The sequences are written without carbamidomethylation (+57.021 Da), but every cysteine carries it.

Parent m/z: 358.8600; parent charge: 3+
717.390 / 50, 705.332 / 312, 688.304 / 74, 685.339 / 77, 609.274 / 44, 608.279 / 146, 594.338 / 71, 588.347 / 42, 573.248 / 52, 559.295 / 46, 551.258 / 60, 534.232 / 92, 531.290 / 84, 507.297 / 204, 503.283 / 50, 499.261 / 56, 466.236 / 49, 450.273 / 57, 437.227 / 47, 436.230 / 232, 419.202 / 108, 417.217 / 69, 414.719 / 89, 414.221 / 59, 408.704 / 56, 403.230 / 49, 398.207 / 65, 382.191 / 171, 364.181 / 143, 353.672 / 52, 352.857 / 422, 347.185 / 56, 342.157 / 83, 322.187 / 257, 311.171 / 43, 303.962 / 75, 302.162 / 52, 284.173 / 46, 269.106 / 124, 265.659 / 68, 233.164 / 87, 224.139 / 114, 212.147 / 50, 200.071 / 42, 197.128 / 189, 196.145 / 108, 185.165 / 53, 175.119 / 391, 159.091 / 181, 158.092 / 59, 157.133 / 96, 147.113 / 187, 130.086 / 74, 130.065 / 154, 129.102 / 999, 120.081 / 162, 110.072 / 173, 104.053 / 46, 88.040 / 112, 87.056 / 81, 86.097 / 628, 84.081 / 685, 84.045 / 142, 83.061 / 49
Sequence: QLKPGDNFR
Reliability: high
Mods: none
Molecular formula: C47H75N15O14
Theoretical neutral mass: 1073.5618 Da
Error: -3.4 ppm
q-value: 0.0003
Protein match: Titin (Ttn, A2ASS6)
Species: Mus musculus
Observed mass: 1073.558 Da
Residues the ladder does not order: Q1-L2
Fragment annotation:
717.390 / 50 [?], 705.332 / 312 [y6], 688.304 / 74 [y6-NH3], 685.339 / 77 [?], 609.274 / 44 [?], 608.279 / 146 [y5], 594.338 / 71 [?], 588.347 / 42 [?], 573.248 / 52 [?], 559.295 / 46 [?], 551.258 / 60 [y4], 534.232 / 92 [y4-NH3], 531.290 / 84 [?], 507.297 / 204 [b5-NH3], 503.283 / 50 [?], 499.261 / 56 [?], 466.236 / 49 [?], 450.273 / 57 [b4-NH3], 437.227 / 47 [?], 436.230 / 232 [y3], 419.202 / 108 [y3-NH3], 417.217 / 69 [y7^2], 414.719 / 89 [?], 414.221 / 59 [?], 408.704 / 56 [y7-NH3^2], 403.230 / 49 [?], 398.207 / 65 [KPGD internal], 382.191 / 171 [?], 364.181 / 143 [?], 353.672 / 52 [?], 352.857 / 422 [prec-H2O^3], 347.185 / 56 [?], 342.157 / 83 [?], 322.187 / 257 [y2], 311.171 / 43 [b6-H2O^2], 303.962 / 75 [?], 302.162 / 52 [?], 284.173 / 46 [?], 269.106 / 124 [?], 265.659 / 68 [?], 233.164 / 87 [?], 224.139 / 114 [b2-H2O], 212.147 / 50 [?], 200.071 / 42 [?], 197.128 / 189 [?], 196.145 / 108 [?], 185.165 / 53 [?], 175.119 / 391 [y1], 159.091 / 181 [?], 158.092 / 59 [y1-NH3], 157.133 / 96 [?], 147.113 / 187 [?], 130.086 / 74 [?], 130.065 / 154 [?], 129.102 / 999 [?], 120.081 / 162 [immonium F], 110.072 / 173 [?], 104.053 / 46 [?], 88.040 / 112 [immonium D], 87.056 / 81 [immonium N], 86.097 / 628 [immonium L/I], 84.081 / 685 [immonium K-NH3], 84.045 / 142 [immonium Q-NH3], 83.061 / 49 [?]

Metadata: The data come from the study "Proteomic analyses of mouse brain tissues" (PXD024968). Species of origin: Mus musculus. Digestion of the proteins employed trypsin. Instrument: Q Exactive HF, HCD.